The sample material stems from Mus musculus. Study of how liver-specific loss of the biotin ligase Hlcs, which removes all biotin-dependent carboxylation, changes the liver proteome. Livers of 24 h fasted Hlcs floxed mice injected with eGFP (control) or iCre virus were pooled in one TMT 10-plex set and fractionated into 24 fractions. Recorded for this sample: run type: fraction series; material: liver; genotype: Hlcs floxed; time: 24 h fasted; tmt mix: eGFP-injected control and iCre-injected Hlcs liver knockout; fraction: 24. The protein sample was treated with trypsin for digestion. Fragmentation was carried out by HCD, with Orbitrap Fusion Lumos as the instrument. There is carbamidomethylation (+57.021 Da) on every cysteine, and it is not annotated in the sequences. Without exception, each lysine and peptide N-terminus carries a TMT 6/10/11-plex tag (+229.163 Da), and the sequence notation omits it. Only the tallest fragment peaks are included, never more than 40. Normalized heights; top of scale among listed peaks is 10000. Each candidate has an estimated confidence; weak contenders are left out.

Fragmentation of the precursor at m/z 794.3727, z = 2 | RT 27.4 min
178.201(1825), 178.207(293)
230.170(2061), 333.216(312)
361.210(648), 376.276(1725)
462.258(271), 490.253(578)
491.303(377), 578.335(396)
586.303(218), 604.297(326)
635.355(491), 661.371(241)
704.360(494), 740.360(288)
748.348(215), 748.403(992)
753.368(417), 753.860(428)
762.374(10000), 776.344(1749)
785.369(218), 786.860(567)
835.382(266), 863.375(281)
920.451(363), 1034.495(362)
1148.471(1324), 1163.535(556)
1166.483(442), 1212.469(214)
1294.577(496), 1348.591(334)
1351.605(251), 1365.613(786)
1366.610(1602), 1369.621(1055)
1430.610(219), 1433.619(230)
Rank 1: MENGDSM(+15.99)SDK
How sure: 99%
Alternative assignments: none
Mods: oxidation on M7
Chemical formula: C57[13C]8H108N14[15N]2O25S2
Precursor mass error: -0.9 ppm
Explained intensity: 69%
Bonds covered: 8 of 9
Measured neutral mass: 1586.731 Da
Residues whose order the peaks leave open: G4-D5
Ion assignments: 230.170 [cleaved tag], 333.216 [a(1)], 361.210 [b(1)], 376.276 [y(1)], 462.258 [a(2)], 490.253 [b(2)], 491.303 [y(2)], 578.335 [y(3)], 604.297 [b(3)], 661.371 [y(4)-CH4SO], 748.348 [a(5)], 748.403 [y(5)-CH4SO], 762.374 [precursor-CH4SO^2], 776.344 [b(5)], 785.369 [precursor-H2O^2], 835.382 [a(6)], 863.375 [b(6)], 920.451 [y(7)-CH4SO], 1034.495 [y(8)-CH4SO], 1148.471 [b(9)-CH4SO], 1163.535 [y(9)-CH4SO], 1212.469 [b(9)]